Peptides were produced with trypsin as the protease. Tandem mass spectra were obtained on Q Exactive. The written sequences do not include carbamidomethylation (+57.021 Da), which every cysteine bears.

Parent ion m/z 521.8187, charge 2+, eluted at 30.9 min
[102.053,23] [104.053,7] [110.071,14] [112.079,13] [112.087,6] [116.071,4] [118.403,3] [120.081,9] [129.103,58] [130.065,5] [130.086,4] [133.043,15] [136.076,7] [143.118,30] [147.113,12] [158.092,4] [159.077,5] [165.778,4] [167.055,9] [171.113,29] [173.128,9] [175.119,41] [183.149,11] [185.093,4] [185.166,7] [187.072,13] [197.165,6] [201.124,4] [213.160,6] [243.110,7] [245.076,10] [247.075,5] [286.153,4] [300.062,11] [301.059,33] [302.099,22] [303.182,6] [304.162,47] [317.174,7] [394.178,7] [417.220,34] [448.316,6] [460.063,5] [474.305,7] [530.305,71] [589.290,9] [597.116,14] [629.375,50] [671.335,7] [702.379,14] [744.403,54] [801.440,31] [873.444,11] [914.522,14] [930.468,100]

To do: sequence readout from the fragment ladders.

The precursor's neutral mass is 1041.623 Da, given m/z 521.8187 and charge 2+.

y ladder (C-terminus first), start = water + proton (19.018):
y1 175.119: +156.101 = R
y2 304.162: +129.043 = E
y? 589.290: +285.128 = maybe E + R, or V + W; order not shown
y? 702.379: +113.089 = L/I
y? 801.440: +99.061 = V
y? 914.522: +113.082 = L/I
Gap between the last y ion and the whole peptide (MH+): 128.11 = K

Partial sequence: KLVL[gap 285.128]ER. Leu and Ile weigh the same, so both are written L.

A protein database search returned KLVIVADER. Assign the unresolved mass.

285.128: VAD, 285.132 by calculation
Calculated mass 1041.618 Da; observed 1041.623 Da.

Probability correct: 0.99
Peak identities: 304.162 -> y2; 175.119 -> y1; 801.440 -> y7; 102.053 -> Imm-E; 914.522 -> y8; 702.379 -> y6; 589.290 -> y5; 112.087 -> Imm-R-NH3; 158.092 -> y1-NH3; 286.153 -> y2-H2O
Probably co-isolated: LGEDVINQR [z=2] - 171.113 -> b2; 417.220 -> y3; 530.305 -> y4; 629.375 -> y5; 744.403 -> y6; 873.444 -> y7; 930.468 -> y8